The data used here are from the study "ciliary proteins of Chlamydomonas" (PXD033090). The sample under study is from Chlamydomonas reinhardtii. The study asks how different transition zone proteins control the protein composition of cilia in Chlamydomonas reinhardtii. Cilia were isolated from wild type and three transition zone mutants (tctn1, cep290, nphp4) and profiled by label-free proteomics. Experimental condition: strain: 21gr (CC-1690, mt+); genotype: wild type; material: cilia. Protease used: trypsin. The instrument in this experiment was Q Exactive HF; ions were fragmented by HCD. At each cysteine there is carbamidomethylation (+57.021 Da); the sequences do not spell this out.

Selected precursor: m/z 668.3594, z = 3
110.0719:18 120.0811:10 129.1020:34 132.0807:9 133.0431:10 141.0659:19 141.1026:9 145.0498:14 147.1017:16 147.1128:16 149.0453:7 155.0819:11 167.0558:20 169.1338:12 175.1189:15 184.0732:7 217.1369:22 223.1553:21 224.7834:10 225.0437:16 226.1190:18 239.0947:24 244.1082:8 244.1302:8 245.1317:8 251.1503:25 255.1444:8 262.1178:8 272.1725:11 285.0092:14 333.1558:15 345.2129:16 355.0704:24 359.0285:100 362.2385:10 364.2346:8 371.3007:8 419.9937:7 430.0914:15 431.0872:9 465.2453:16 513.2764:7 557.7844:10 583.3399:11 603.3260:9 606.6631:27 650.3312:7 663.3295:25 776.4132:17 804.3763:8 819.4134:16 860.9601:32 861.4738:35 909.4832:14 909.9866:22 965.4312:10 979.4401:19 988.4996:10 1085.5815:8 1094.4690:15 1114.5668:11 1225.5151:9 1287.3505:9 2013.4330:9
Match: GGAPPSRPPPAEILGEDSKK - good
Modifications: none
Precursor error: +4.0 ppm
Intensity explained: 24%
Bonds covered: 7 of 19
Protein: Intraflagellar transport protein 43 (IFT43, A8HYP5)
Neutral mass: 2002.056 Da
Order taken from the database: G1-A3, P5-E12, G15-D17, S18-K19
Fragment ions:
110.0719 18 ?
120.0811 10 ?
129.1020 34 y1-H2O
132.0807 9 ?
133.0431 10 ?
141.0659 19 ?
141.1026 9 ?
145.0498 14 ?
147.1017 16 ?
147.1128 16 y1
149.0453 7 ?
155.0819 11 ?
167.0558 20 ?
169.1338 12 ?
175.1189 15 ?
184.0732 7 ?
217.1369 22 ?
223.1553 21 ?
224.7834 10 ?
225.0437 16 ?
226.1190 18 ?
239.0947 24 ?
244.1082 8 ?
244.1302 8 ?
245.1317 8 ?
251.1503 25 ?
255.1444 8 ?
262.1178 8 ?
272.1725 11 ?
285.0092 14 ?
333.1558 15 ?
345.2129 16 y3-NH3
355.0704 24 ?
359.0285 100 ?
362.2385 10 y3
364.2346 8 ?
371.3007 8 ?
419.9937 7 ?
430.0914 15 ?
431.0872 9 ?
465.2453 16 ?
513.2764 7 ?
557.7844 10 b12(2+)
583.3399 11 ?
603.3260 9 ?
606.6631 27 y17(3+)
650.3312 7 ?
663.3295 25 y6
776.4132 17 y7
804.3763 8 ?
819.4134 16 ?
860.9601 32 y16(2+)
861.4738 35 ?
909.4832 14 y17(2+)
909.9866 22 y17(2+)+i
965.4312 10 ?
979.4401 19 ?
988.4996 10 ?
1085.5815 8 ?
1094.4690 15 ?
1114.5668 11 b12
1225.5151 9 ?
1287.3505 9 ?
2013.4330 9 ?